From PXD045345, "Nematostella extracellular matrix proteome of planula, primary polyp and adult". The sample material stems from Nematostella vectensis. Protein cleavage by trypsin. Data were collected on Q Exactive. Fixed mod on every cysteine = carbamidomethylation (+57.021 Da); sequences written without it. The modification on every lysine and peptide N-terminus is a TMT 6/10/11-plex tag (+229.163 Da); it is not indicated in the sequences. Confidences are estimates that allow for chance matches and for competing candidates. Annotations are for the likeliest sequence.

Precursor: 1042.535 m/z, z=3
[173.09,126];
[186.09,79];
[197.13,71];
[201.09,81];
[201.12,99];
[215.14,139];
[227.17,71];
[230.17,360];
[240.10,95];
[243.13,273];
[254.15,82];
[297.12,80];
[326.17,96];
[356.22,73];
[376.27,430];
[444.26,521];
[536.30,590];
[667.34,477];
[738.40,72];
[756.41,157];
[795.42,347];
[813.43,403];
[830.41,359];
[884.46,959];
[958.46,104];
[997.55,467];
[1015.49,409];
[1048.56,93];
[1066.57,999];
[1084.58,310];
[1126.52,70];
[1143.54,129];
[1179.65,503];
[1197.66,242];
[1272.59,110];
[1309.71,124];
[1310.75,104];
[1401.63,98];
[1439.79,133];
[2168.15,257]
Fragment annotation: y1 (376.27) | y2 (536.30) | y3 (667.34) | y4 (830.41) | y5 (958.46) | y6 (1015.49) | y7 (1143.54) | y8 (1272.59) | y9 (1401.63) | b2 (444.26) | b5 (756.41) | b6 (813.43) | b7 (884.46) | b8 (997.55) | b9 (1084.58) | b10 (1197.66) | b11 (1310.75) | b12 (1439.79) | y7-NH3 (1126.52) | b5-H2O (738.40) | b6-H2O (795.42) | b9-H2O (1066.57) | b10-H2O (1179.65) | internal-TA (173.09) | internal-QG (186.09) | internal-IT-H2O (197.13) | internal-AE (201.09) | internal-LS (201.12) | internal-IT (215.14) | internal-II (227.17) | internal-IE (243.13) | internal-IIE (356.22) | tag ion (230.17)
Putative IDs:
1. VDPNTGALSIIEITAEEQGQYMCK, probability 0.99
Modifications: only the fixed ones; Calculated monoisotopic mass: 3124.5826 Da; Matched intensity: 92%; Bonds covered: 18 of 23; Protein match: protein-tyrosine-phosphatase (NEMVEDRAFT_v1g205787, A7S2I3); Residues: 761-784; Neutral mass: 3124.583 Da; Order taken from the database: V1-D2, P3-T5, I13-A15